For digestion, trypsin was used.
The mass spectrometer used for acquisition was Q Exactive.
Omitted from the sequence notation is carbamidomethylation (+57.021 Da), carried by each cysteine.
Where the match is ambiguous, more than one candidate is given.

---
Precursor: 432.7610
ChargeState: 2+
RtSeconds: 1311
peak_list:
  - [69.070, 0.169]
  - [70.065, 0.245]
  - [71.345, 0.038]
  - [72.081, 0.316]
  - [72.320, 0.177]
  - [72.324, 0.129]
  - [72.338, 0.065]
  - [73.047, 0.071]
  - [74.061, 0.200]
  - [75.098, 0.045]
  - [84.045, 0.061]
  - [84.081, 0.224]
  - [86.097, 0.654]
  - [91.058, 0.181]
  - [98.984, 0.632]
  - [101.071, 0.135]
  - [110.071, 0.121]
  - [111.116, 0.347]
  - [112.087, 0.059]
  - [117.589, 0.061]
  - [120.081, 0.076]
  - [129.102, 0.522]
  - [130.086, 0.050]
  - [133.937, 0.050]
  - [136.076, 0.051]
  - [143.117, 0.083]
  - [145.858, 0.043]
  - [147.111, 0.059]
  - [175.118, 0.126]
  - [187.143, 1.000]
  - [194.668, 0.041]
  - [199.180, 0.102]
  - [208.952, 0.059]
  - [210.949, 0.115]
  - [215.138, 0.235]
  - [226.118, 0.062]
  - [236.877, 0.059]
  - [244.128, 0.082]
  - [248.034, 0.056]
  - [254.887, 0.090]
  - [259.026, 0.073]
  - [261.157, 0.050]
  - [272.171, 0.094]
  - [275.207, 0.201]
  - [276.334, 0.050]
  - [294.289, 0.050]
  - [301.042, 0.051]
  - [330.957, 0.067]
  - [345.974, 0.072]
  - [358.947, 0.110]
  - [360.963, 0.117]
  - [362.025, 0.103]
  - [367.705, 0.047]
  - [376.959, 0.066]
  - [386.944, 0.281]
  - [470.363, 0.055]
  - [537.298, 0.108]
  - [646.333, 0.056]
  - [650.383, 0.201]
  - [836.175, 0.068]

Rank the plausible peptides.
  TLLFDKK [probable]

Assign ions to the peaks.
147.111 is y1; 275.207 is y2; 537.298 is y4; 650.383 is y5; 215.138 is b2; 129.102 is y1-H2O; 130.086 is y1-NH3; 74.061 is a1; 187.143 is a2; 84.081 is imm(K-NH3); 86.097 is imm(L/I); 120.081 is imm(F)

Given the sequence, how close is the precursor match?
Theoretical m/z 432.7631; mass error -4.9 ppm.

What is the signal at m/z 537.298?
m/z 537.298 is y4: the last 4 residues (FDKK), charge 1+.